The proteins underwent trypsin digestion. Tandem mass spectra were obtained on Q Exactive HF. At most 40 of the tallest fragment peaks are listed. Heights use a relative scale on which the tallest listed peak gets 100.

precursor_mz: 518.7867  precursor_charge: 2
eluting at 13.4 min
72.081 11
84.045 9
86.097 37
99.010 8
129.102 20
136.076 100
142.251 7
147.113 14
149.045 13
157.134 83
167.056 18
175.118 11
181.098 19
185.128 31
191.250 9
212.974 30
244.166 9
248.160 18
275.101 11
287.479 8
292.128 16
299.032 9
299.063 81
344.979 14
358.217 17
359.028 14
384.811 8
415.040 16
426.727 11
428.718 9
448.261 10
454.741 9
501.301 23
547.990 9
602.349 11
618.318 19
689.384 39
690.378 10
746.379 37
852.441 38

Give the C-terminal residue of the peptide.
Residue: lysine (K).

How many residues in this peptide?
9 residues.

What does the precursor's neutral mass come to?
Neutral mass: 1035.559 Da; formula: (m/z − 1.00728) × 2.

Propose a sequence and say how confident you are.
ALYSTEKPK (99%)

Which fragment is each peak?
147.113 [y(1)] | 244.166 [y(2)] | 501.301 [y(4)] | 602.349 [y(5)] | 689.384 [y(6)] | 852.441 [y(7)] | 426.727 [y(7) 2+] | 185.128 [b(2)] | 129.102 [y(1)-H2O] | 157.134 [a(2)] | 84.045 [imm(E-H2O)] | 86.097 [imm(L/I)] | 136.076 [imm(Y)]

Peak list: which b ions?
b2.

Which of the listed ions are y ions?
y1, y2, y4, y5, y6 and y7.

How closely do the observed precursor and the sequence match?
The deviation from the calculated m/z of 518.7873 is -1.2 ppm.